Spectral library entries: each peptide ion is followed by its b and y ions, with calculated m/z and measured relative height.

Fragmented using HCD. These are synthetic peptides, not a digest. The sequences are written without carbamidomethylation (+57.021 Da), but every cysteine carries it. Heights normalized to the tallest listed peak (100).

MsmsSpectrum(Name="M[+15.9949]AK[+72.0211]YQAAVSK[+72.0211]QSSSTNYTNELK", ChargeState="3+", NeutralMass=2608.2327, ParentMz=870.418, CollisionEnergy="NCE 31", mzs=[147.113, 219.080, 260.197, 389.239, 391.181, 419.196, 426.700, 441.222, 503.282, 519.750, 582.259, 604.330, 622.294, 710.318, 727.353, 767.393, 781.355, 786.381, 852.392, 881.436, 951.460, 982.484, 1003.462, 1038.492, 1069.516, 1156.548, 1175.529, 1243.580, 1371.639, 1658.787], intensities=[66, 18, 44, 13, 39, 92, 47, 25, 89, 21, 37, 49, 3, 29, 5, 44, 98, 14, 100, 50, 62, 53, 4, 14, 44, 87, 10, 79, 36, 6], label=["y1", "b2", "y2", "y3", "b6(2+)", "b3", "b7(2+)", "y7(2+)", "y4", "b9(2+)", "b4", "y5", "y11(2+)", "b5", "b12(2+)", "y6", "b6", "y13(2+)", "b7", "y7", "b8", "y8", "b17(2+)", "b9", "y9", "y10", "b20(2+)", "y11", "y12", "y14"])

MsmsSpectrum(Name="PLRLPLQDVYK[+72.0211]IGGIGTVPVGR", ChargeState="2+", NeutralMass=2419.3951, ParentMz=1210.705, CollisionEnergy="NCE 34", mzs=[175.119, 211.144, 232.140, 367.245, 428.262, 480.329, 527.330, 628.378, 685.399, 698.403, 798.483, 818.525, 855.505, 912.526, 933.552, 1025.610, 1032.620, 1105.636, 1195.683, 1225.726, 1388.790, 1395.799, 1487.858, 1508.884, 1565.905, 1602.885, 1730.944, 1941.080, 1993.148], intensities=[33, 11, 4, 36, 49, 18, 5, 5, 9, 11, 6, 12, 10, 26, 100, 11, 7, 6, 13, 10, 17, 10, 80, 7, 5, 13, 7, 27, 8], label=["y1", "b2", "y2", "b3", "y4", "b4", "y5", "y6", "y7", "b11(2+)", "y8", "b7", "y9", "y10", "b8", "y11", "b9", "y20(2+)", "b10", "y12", "y13", "b11", "y14", "b12", "b13", "y15", "y16", "y18", "b18"])

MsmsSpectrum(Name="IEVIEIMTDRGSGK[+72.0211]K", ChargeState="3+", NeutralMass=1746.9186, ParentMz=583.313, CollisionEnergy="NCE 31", mzs=[147.113, 243.134, 342.202, 347.229, 352.706, 404.250, 410.220, 455.286, 460.743, 526.264, 548.304, 582.806, 647.327, 703.869, 753.403, 801.414, 817.925, 819.432, 920.480, 1051.520, 1164.604, 1293.647, 1406.731], intensities=[17, 100, 31, 6, 2, 2, 2, 3, 2, 10, 4, 19, 47, 51, 42, 1, 14, 5, 12, 14, 6, 10, 2], label=["y1", "b2", "b3", "y2", "y6(2+)", "y3", "y7(2+)", "b4", "y8(2+)", "y9(2+)", "y5", "y10(2+)", "y11(2+)", "y12(2+)", "y13(2+)", "b14(2+)", "y14(2+)", "y7", "y8", "y9", "y10", "y11", "y12"])